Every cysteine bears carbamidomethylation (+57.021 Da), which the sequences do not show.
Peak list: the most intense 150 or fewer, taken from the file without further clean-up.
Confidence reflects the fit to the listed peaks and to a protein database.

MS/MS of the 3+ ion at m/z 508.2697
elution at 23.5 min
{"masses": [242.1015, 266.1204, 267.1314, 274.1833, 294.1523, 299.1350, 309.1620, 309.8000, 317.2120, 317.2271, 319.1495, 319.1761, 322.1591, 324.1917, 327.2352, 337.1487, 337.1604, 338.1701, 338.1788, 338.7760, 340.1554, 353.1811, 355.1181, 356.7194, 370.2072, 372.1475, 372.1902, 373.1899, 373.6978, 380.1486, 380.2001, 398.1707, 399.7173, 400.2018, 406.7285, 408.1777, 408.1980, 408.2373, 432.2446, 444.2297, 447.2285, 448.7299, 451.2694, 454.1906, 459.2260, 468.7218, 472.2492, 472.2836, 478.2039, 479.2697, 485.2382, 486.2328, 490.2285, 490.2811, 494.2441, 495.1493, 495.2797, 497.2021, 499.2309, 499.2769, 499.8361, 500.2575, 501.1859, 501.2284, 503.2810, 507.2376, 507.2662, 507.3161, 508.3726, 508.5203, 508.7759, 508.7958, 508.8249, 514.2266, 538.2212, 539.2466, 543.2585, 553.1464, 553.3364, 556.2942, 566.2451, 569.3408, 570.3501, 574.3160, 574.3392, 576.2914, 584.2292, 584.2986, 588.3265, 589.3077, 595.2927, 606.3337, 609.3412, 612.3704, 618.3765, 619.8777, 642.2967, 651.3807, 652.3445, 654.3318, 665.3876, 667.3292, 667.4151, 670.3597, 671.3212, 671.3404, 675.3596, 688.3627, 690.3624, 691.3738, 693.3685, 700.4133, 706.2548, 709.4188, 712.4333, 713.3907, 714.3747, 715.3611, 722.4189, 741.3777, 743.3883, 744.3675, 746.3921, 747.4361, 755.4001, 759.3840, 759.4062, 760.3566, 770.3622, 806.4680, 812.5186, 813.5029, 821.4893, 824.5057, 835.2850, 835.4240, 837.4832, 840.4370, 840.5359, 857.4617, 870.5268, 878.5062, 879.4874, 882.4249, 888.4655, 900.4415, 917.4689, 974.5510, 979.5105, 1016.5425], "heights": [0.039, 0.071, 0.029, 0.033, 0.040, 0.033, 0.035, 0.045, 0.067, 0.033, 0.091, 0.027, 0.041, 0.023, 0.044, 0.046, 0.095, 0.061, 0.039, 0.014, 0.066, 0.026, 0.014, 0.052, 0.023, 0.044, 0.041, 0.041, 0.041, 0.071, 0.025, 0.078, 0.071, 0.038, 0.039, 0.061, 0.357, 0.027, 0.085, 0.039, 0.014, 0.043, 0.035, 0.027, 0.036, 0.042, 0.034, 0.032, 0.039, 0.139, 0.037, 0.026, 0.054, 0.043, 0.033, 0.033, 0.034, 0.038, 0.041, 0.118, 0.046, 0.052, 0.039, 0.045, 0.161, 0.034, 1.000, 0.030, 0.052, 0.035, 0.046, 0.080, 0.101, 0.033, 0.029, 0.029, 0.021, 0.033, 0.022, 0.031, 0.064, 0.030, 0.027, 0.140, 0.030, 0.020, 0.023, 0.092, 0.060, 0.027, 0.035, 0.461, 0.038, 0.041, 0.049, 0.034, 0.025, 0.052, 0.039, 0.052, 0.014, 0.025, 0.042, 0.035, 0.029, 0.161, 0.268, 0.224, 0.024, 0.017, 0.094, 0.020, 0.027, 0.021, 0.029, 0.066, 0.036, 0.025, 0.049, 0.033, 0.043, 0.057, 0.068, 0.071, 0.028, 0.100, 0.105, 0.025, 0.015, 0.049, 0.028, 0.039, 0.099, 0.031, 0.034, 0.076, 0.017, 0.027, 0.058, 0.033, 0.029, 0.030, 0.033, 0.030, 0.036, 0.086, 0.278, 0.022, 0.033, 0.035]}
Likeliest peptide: HQAAVVSAANAADLGK (confidence 0.99)
Modifications: none
Calculated monoisotopic mass: 1521.7900 Da
Precursor mass error: -1.8 ppm
Matched intensity: 36%
Species: Caulobacter vibrioides
Residues the ladder does not order: H1-Q2, L14-K16
Assignments:
606.3337 b6+
408.1980 b4+
917.4689 y10+
675.3596 b7-H2O+
688.3627 y7+
503.2810 y5+
671.3404 y7-NH3+
574.3160 y6+
759.4062 y8+
337.1604 b3+
693.3685 b7+
319.1495 b3-H2O+
900.4415 y10-NH3+
432.2446 y4+
266.1204 b2+
746.3921 b8-H2O+
317.2120 y3+
588.3265 b6-H2O+
500.2575 y11-NH3++
372.1475 int. NAAD
373.6978 b8-H2O++
338.1788 b7-H2O++
309.1620 a3+
595.2927 b13-NH3++
670.3597 y7-H2O+
1016.5425 y11+
741.3777 y8-H2O+
589.3077 b6-NH3+
380.2001 y8++
370.2072 int. QAAV

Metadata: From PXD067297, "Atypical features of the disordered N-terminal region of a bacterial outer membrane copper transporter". The analysed material came from Caulobacter vibrioides NA1000. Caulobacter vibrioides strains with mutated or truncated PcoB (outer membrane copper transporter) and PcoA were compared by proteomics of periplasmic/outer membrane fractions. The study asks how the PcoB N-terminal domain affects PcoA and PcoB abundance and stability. Experimental condition: strain: NA1000; medium: PYE. Digestion: trypsin. Acquired on timsTOF Pro.